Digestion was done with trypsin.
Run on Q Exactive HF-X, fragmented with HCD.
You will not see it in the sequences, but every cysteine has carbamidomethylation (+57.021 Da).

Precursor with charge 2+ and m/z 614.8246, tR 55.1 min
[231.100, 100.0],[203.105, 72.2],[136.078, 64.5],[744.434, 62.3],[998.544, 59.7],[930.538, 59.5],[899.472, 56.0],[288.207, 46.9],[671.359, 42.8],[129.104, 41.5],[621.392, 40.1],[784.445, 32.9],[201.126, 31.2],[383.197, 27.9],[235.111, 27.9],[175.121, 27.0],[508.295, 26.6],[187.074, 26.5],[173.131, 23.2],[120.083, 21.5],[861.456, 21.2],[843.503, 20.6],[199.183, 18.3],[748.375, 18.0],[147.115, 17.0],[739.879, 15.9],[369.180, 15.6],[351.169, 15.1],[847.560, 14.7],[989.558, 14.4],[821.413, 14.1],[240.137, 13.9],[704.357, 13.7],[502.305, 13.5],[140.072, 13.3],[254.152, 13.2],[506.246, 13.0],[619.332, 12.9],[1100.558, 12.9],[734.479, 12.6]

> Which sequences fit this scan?
TEVDLYSFVR
Confidence: near certain, 99%

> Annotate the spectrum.
175.121 is y1, 508.295 is y4, 671.359 is y5, 784.445 is y6, 899.472 is y7, 998.544 is y8, 231.100 is b2, 203.105 is a2, 235.111 is internal-SF, 120.083 is Imm-F, 136.078 is Imm-Y